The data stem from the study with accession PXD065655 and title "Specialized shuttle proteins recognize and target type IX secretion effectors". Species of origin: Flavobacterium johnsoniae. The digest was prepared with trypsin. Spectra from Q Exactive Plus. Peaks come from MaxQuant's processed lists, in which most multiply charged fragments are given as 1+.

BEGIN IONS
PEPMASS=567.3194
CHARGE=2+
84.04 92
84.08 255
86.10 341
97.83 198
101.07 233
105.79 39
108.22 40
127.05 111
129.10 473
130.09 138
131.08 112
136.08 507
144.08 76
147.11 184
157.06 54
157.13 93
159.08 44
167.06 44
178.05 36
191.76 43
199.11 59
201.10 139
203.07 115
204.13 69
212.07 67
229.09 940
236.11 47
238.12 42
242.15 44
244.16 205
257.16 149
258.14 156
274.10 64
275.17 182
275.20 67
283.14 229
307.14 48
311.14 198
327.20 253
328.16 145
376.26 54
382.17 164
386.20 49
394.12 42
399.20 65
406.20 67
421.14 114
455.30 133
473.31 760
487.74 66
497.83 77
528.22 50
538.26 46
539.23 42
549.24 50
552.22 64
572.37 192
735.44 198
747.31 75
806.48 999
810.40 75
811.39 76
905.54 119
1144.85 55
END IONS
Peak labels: 147.11 y(1) | 275.20 y(2) | 376.26 y(3) | 473.31 y(4) | 572.37 y(5) | 735.44 y(6) | 806.48 y(7) | 905.54 y(8) | 229.09 b(2) | 328.16 b(3) | 399.20 b(4) | 129.10 y(1)-H2O | 130.09 y(1)-NH3 | 455.30 y(4)-H2O | 212.07 b(2)-NH3 | 311.14 b(3)-NH3 | 382.17 b(4)-NH3 | 144.08 a(1) | 201.10 a(2) | 199.11 internal PT | 327.20 internal PTK | 84.08 Imm-K-NH3 | 136.08 Imm-Y
Top candidate: [Carbamidomethyl]-NGVAYVPTKK
Assignment confidence: 60%